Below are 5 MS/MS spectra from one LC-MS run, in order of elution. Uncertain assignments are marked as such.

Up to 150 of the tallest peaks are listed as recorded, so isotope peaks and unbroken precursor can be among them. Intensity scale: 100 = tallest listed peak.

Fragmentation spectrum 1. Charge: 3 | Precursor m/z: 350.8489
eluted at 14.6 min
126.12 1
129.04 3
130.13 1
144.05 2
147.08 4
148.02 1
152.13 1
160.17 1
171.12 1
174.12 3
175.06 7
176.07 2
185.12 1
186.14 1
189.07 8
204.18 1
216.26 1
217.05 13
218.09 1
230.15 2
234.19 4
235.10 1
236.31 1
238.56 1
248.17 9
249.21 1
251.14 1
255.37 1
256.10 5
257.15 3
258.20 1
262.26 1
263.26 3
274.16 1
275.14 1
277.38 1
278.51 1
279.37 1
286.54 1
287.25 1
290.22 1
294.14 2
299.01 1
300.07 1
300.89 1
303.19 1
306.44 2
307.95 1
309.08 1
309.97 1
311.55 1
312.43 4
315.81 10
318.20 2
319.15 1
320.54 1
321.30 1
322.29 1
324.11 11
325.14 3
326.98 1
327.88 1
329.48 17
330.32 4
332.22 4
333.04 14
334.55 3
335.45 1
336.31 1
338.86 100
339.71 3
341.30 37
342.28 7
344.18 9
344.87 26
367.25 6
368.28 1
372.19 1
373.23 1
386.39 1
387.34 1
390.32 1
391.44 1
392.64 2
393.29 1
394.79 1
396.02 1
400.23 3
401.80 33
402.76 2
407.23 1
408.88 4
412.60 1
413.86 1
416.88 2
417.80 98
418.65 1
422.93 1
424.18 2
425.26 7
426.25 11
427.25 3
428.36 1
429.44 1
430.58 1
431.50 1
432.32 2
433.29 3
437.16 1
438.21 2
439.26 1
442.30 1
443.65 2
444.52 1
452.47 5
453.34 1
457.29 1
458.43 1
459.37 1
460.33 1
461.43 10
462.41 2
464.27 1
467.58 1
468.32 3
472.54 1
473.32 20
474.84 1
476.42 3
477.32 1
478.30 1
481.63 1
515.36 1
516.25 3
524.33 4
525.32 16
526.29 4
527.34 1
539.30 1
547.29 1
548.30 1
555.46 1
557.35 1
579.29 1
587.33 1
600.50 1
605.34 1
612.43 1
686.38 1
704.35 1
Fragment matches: y1 at 147.08; y2 at 234.19; y6 2+ at 367.25; y7 2+ at 417.80; y8 2+ at 468.32; b2 at 217.05; a2 at 189.07; precursor-H2O 3+ at 344.87
What it could be: {"DTTKEELSK": "very high, 98%"}
PTMs: none
Cleavages seen: 5 of 8
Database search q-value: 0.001
Order taken from the database: K4-L7

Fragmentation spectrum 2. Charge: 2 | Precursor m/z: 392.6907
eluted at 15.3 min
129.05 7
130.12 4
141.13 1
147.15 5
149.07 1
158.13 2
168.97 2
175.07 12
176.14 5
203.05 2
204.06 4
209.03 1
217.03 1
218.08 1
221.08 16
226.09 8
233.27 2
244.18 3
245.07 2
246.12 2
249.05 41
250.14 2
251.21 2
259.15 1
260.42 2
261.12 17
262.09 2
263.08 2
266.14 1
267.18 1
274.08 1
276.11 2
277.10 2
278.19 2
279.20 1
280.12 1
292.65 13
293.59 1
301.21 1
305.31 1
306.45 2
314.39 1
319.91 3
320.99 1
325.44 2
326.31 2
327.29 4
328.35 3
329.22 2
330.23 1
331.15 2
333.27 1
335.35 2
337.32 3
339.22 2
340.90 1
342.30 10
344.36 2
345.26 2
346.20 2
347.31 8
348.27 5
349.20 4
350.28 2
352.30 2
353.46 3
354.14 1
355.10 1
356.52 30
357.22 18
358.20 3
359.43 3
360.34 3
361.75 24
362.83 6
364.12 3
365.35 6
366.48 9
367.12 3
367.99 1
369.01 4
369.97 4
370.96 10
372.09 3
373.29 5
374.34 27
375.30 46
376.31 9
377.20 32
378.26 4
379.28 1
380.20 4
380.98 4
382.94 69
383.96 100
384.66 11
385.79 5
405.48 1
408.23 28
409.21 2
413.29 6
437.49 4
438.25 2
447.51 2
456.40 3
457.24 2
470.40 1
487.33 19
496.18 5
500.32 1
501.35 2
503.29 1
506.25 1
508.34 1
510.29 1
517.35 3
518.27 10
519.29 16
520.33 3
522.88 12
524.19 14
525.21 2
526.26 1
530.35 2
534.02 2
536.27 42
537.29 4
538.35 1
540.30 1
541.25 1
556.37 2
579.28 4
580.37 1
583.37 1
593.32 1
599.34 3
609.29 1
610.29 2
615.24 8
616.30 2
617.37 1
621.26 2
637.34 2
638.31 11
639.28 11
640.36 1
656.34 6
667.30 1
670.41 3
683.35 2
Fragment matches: -
What it could be: none found

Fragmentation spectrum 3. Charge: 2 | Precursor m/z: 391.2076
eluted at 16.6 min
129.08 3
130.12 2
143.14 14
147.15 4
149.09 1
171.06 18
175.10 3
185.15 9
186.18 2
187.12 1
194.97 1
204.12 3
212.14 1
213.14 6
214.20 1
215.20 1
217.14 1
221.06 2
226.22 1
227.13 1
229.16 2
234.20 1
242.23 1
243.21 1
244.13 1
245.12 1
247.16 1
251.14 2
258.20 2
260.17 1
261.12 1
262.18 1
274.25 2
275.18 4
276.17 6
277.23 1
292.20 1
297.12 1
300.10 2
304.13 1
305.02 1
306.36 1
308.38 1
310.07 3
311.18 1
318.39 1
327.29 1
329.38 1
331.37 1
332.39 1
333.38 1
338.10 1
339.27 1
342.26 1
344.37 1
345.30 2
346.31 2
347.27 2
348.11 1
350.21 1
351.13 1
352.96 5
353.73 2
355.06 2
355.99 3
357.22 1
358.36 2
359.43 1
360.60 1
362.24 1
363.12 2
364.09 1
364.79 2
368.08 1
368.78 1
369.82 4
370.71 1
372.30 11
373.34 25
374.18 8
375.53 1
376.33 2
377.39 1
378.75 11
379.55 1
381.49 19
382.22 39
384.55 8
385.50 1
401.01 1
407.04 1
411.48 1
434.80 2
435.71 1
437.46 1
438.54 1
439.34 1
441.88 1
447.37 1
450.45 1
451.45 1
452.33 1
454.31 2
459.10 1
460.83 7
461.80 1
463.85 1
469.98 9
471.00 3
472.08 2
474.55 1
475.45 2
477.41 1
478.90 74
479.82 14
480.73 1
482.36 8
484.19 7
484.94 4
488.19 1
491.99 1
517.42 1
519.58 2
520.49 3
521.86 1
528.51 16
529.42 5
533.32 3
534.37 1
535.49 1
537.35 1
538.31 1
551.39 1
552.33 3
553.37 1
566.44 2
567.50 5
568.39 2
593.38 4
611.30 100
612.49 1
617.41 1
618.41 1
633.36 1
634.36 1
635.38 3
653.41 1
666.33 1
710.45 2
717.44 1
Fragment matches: y1 at 147.15; y2 at 310.07; y3 at 381.49; y4 at 482.36; y5 at 611.30; b2 at 171.06; b6 at 635.38; y1-H2O at 129.08; y5-H2O at 593.38; a2 at 143.14; a4 at 373.34; precursor-H2O 2+ at 382.22; y5 isotope at 612.49
What it could be: {"AVETAYK": "high, 90%"}
PTMs: none
Cleavages seen: 5 of 6
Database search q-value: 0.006
Order taken from the database: A1-V2

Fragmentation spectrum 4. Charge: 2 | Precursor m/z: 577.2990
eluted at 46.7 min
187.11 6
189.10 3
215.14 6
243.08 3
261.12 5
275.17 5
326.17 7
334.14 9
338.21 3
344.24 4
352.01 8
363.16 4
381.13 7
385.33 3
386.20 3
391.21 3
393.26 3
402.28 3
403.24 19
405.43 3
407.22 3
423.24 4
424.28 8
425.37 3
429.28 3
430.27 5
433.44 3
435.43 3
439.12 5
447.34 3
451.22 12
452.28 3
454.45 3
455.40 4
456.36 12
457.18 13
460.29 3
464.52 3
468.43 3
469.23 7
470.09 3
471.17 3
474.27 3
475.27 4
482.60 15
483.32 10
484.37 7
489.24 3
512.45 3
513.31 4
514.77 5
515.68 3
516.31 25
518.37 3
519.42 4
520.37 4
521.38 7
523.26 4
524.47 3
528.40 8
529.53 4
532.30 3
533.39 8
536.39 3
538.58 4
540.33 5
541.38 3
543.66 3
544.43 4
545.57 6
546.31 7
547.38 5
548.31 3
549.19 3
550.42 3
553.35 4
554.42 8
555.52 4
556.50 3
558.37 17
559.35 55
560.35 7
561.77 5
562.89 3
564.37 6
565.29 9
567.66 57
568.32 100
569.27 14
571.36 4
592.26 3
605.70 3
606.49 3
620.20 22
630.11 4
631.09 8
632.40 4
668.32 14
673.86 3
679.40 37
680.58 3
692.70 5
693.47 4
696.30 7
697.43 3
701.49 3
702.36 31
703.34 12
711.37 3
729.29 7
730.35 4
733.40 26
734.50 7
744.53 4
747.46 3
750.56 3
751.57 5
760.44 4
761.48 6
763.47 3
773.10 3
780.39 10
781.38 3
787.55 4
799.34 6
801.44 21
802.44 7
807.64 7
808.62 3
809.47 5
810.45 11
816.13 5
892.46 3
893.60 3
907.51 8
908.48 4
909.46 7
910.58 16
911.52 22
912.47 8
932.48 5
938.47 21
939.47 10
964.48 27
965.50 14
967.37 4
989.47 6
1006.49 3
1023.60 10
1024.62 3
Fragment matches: y3 at 275.17; y4 at 403.24; y5 at 516.31; y6 at 679.40; y7 at 810.45; y8 at 911.52; y8 2+ at 456.36; b2 at 243.08; b3 at 344.24; b4 at 475.27; b3-H2O at 326.17; b4-H2O at 457.18; b5-H2O at 620.20; b6-H2O at 733.40; b8-H2O at 932.48; b9-H2O at 989.47; a2 at 215.14; precursor-H2O 2+ at 568.32; y6 isotope at 680.58; b6-H2O isotope at 734.50; y8 isotope at 912.47
What it could be: {"ELTMYIQAGK": "high, 90%"}
PTMs: none
Cleavages seen: 6 of 9
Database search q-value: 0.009
Order taken from the database: E1-L2, A8-K10

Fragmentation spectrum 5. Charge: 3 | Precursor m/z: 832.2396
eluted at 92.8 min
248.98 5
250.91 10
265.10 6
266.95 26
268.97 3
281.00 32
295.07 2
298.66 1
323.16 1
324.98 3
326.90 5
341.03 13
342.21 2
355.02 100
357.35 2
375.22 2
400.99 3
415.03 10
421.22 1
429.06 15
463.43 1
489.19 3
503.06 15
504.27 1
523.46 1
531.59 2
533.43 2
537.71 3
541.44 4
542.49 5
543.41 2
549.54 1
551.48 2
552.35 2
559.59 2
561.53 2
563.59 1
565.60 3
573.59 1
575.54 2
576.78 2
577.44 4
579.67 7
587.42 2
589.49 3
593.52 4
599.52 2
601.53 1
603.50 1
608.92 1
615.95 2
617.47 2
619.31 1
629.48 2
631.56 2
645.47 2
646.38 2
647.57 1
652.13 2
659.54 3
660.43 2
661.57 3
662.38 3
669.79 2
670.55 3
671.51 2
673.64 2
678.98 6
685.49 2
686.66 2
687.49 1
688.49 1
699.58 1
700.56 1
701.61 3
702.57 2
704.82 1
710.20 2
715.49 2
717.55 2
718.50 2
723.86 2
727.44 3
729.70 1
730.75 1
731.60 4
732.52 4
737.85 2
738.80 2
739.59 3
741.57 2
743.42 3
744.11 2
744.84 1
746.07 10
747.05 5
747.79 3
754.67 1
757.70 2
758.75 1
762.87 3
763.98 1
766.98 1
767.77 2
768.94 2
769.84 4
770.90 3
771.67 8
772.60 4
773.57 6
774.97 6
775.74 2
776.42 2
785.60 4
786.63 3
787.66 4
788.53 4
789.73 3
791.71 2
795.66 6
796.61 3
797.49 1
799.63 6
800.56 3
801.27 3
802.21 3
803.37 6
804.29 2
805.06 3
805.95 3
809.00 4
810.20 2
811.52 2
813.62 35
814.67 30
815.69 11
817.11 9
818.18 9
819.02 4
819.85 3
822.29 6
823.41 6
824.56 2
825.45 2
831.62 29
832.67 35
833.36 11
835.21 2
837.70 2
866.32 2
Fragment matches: -
What it could be: no reliable match

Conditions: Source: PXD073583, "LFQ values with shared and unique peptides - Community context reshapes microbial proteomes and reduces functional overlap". Synthetic consortia of gut-derived bacteria were grown as single cultures, pairwise cultures and four-member communities in YCFA medium with wheat straw fiber or fructose as the carbon source. Proteomes of cell pellets and supernatants were profiled to test how community partners, versus carbon source, shape each species' protein abundance and functional overlap. Sample conditions: medium: YCFA medium. Proteins were cut into peptides with trypsin. For these spectra the fragmentation method was CID. Fragment masses are of low resolution, good to about 0.5 m/z.